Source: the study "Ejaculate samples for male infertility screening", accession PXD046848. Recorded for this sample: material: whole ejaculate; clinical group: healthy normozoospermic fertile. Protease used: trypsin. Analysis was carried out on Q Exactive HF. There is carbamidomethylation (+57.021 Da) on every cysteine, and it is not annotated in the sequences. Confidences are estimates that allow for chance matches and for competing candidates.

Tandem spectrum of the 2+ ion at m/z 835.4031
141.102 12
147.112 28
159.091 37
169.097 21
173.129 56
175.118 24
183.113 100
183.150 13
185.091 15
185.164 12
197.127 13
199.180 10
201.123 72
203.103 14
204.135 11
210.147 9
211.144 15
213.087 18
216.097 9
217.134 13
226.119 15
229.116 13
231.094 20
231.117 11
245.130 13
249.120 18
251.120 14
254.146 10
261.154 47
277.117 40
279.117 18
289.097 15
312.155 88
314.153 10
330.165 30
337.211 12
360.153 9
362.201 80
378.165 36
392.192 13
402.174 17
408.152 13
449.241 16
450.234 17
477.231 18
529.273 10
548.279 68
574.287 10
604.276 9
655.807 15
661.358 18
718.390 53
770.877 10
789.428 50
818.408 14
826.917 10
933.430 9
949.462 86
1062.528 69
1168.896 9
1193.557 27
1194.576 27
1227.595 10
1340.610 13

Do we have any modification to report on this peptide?
No modification to report.

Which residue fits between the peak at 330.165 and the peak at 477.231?
The distance between the peaks is 147.066, which fits the residue mass of phenylalanine (F), 147.068.

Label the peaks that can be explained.
183.113	b2-H2O
312.155	b3-H2O
949.462	y9
362.201	y4
201.123	b2
1062.528	y10
548.279	y5
173.129	a2
718.390	y7
789.428	y8
261.154	y3
277.117	internal EF
159.091	imm W
378.165	internal TEF
330.165	b3
147.112	y1
1193.557	y11
661.358	y6
249.120	internal EF-CO
477.231	b4
279.117	internal FM
402.174	internal WTGG
449.241	a4
289.097	internal CAG
251.120	internal FM-CO
217.134	internal ML-CO
245.130	internal ML
204.135	y2
216.097	internal TGG
360.153	internal TEF-H2O

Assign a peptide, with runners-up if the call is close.
#1 VTEFMLCAGLWTGGK (confidence 0.99)

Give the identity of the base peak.
Ion b2-H2O is the peak at m/z 183.113: the first 2 residues (VT), charge 1+ after loss of water.

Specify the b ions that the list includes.
b2, b3 and b4.

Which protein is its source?
Kallikrein-2 (KLK2, P20151), residues 192 to 206.